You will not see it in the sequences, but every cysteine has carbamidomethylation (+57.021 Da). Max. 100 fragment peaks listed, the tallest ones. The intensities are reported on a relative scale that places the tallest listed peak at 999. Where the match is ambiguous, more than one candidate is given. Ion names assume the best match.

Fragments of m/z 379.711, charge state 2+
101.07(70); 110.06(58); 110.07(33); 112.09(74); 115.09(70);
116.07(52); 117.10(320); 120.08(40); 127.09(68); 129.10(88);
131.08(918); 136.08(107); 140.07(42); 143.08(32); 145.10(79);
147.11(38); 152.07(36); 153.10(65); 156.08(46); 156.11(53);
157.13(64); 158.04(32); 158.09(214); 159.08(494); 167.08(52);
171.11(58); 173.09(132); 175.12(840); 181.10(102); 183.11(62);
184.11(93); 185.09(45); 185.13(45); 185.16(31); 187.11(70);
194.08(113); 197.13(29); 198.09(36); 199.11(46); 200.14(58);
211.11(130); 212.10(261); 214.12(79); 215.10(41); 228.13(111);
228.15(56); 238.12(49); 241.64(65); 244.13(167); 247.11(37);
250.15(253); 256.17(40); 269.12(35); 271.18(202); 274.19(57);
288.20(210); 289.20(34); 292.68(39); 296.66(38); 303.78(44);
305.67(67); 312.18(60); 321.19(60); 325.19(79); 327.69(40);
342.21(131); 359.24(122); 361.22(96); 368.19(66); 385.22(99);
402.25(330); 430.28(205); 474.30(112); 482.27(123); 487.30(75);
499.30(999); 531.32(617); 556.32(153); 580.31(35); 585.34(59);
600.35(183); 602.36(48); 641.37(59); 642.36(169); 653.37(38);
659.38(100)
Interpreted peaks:
175.12 y1
288.20 y2
402.25 y3
499.30 y4
250.15 y4^2
600.35 y5
159.08 b2
158.09 y1-NH3
271.18 y2-NH3
385.22 y3-NH3
482.27 y4-NH3
241.64 y4-NH3^2
653.37 y6-H2O
131.08 a2
145.10 internal-AT-CO
171.11 internal-TP-CO
173.09 internal-AT
181.10 internal-TP-H2O
184.11 internal-PN-CO
199.11 internal-TP
200.14 internal-NL-CO
212.10 internal-PN
228.13 internal-NL
325.19 internal-PNL
112.09 imm R-NH3
Putative peptide: SATPNLR [98%]
Backbone bonds with an ion: 5 of 6; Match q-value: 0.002; Precursor neutral mass: 757.407 Da

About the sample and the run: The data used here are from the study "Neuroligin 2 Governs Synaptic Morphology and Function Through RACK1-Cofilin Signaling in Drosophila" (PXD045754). Taxonomy: Drosophila melanogaster. Experimental condition: extract: affinity pull-down. Cleavage enzyme: trypsin. Fragment spectra were generated by HCD and measured on Q Exactive.